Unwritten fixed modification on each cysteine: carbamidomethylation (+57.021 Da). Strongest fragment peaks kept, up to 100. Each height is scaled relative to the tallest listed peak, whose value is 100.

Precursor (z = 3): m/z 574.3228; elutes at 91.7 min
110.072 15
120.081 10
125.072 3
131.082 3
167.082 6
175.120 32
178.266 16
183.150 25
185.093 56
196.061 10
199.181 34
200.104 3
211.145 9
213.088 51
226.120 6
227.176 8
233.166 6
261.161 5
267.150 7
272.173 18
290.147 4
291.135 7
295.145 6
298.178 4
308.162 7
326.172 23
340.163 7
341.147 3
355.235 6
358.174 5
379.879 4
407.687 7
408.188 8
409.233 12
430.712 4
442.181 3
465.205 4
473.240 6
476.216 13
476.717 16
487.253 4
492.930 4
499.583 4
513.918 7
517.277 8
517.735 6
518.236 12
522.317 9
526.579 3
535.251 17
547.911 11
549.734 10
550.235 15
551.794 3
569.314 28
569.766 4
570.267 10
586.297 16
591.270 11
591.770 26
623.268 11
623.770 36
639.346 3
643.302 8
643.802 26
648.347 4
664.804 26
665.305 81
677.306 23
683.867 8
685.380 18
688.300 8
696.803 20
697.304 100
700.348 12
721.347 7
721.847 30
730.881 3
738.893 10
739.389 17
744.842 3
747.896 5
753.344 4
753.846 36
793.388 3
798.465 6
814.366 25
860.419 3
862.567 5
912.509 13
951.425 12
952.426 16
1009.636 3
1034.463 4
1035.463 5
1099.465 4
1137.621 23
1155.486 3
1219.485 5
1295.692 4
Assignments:
- y1, 175.12
- y2, 272.17
- y3, 409.23
- y4, 522.32
- y5, 685.38
- y6, 798.47
- y7, 912.51
- y9, 1137.62
- y9++, 569.31
- y11, 1295.69
- y11++, 648.35
- y12++, 683.87
- y13++, 747.90
- b2, 227.18
- b3, 355.24
- y11-H2O++, 639.35
- y13-H2O++, 738.89
- y13-NH3++, 739.39
- a2, 199.18
- internal PQN, 340.16
- internal QAGT, 358.17
- immonium H, 110.07
Best hit: LIQAGTPQNLYLHPR [firm, 99%]
Molecular formula: C78H125N23O21
Backbone bonds with an ion: 11 of 14
From protein: Iron(III) ABC transporter, ATP-binding protein (sfuC, Q2K2Y4)
Position in protein: 214-228
Neutral mass: 1719.947 Da
Stretches of unproven order: G5-T6, P7-Q8

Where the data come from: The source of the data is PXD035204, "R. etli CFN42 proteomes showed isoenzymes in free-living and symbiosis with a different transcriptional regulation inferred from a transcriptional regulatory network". Organism: Rhizobium etli CFN 42. The enzyme used for digestion was trypsin. Spectra from LTQ, fragmentation method HCD.